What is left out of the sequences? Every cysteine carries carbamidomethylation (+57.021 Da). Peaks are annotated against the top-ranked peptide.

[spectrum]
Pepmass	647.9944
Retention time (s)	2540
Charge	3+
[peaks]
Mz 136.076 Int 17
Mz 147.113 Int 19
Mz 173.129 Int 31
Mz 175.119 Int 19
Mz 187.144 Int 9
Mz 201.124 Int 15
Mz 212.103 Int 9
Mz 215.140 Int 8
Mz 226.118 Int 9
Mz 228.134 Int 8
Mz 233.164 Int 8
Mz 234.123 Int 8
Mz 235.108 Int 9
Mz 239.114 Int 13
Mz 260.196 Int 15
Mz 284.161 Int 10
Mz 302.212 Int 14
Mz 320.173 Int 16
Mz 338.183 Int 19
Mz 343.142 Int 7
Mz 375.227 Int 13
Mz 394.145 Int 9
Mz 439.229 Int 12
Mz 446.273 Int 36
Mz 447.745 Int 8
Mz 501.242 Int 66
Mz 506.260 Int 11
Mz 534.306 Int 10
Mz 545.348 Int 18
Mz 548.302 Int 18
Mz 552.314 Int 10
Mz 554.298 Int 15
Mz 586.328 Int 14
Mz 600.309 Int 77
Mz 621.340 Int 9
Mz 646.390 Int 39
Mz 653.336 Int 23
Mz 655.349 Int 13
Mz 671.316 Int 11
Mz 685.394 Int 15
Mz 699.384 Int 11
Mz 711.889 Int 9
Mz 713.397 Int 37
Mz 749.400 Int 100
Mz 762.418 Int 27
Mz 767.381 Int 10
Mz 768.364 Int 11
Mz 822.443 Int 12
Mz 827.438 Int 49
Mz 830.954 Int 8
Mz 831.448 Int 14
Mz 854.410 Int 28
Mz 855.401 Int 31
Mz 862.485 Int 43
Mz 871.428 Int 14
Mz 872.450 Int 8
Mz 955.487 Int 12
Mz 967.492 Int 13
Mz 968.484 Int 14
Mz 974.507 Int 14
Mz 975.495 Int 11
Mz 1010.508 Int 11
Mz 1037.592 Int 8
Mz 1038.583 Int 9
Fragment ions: 147.113 -> y1 +K, 260.196 -> y2 +L, 375.227 -> y3 +D, 506.260 -> y4 +M, 653.336 -> y5 +F, 768.364 -> y6 +N(deam), 855.401 -> y7 +S, 968.484 -> y8 +L, 501.242 -> b5, 600.309 -> b6 +V, 713.397 -> b7 +I, 827.438 -> b8 +N, 974.507 -> b9 +F, 394.145 -> int N(deam)FM
Rank 1: RAGTDVINFLSN(deam)FMDLK
Certainty: strong
Not ruled out: none in contention
Modifications: deamidation on N12
Elemental formula: C86H136N22O27S
Error: -2.7 ppm
Bonds covered: 12 of 16
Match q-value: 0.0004
Order not shown by the fragments: R1-D5

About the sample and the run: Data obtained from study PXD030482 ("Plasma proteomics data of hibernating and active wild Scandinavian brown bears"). The sample originates from Ursus arctos arctos. EDTA plasma denatured with deoxycholate, reduced, alkylated, 50K MWCO filtration, permeate trypsin digested, StageTip desalted; nanoLC (C18, 60 min gradient) Q Exactive HF, data-dependent top-20 HCD, positive mode. Sample conditions: material: blood plasma (EDTA); extract: 50K MWCO filter permeate. The digesting enzyme was trypsin. Instrument used: Q Exactive HF. Fragmentation used: HCD.